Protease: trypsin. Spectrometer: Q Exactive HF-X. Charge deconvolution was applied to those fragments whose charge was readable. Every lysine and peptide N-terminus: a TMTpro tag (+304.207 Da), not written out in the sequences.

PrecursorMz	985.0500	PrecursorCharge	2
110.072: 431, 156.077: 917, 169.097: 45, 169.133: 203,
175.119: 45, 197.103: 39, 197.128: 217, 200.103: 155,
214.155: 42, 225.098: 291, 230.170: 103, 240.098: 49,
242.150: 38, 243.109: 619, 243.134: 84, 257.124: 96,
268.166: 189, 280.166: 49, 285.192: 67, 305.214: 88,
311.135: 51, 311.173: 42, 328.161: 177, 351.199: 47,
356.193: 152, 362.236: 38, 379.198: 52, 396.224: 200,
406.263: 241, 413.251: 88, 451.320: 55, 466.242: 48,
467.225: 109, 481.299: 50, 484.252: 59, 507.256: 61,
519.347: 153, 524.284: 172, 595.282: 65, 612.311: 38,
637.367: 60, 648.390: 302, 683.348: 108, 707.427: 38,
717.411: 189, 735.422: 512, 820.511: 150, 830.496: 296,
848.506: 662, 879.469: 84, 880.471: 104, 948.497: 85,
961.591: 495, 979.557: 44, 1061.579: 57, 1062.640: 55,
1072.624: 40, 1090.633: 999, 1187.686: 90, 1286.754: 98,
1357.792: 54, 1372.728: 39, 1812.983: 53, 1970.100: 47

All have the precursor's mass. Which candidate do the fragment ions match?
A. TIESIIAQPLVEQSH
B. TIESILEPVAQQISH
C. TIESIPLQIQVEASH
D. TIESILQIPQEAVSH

Candidate B. Number of matched b and y ions: 8 for A, 17 for B, 7 for C and 8 for D.

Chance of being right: 0.99
Fragment annotation:
- 110.072: imm. H
- 156.077: y1
- 169.133: internal PV-CO
- 197.128: internal PV
- 200.103: internal AQ
- 214.155: internal QI-CO
- 225.098: y2-H2O
- 242.150: internal QI
- 243.109: y2
- 243.134: internal IE
- 257.124: internal QQ
- 268.166: internal PVA
- 305.214: tag ion
- 328.161: internal AQQ
- 356.193: y3
- 396.224: internal PVAQ
- 406.263: b1
- 466.242: y4-H2O
- 467.225: y4-NH3
- 484.252: y4
- 519.347: b2
- 524.284: internal PVAQQ
- 595.282: y5-NH3
- 612.311: y5
- 637.367: internal PVAQQI
- 648.390: b3
- 683.348: y6
- 707.427: a4
- 717.411: b4-H2O
- 735.422: b4
- 820.511: a5
- 830.496: b5-H2O
- 848.506: b5
- 879.469: y8
- 961.591: b6
- 1062.640: a7
- 1072.624: b7-H2O
- 1090.633: b7
- 1187.686: b8
- 1286.754: b9
- 1357.792: b10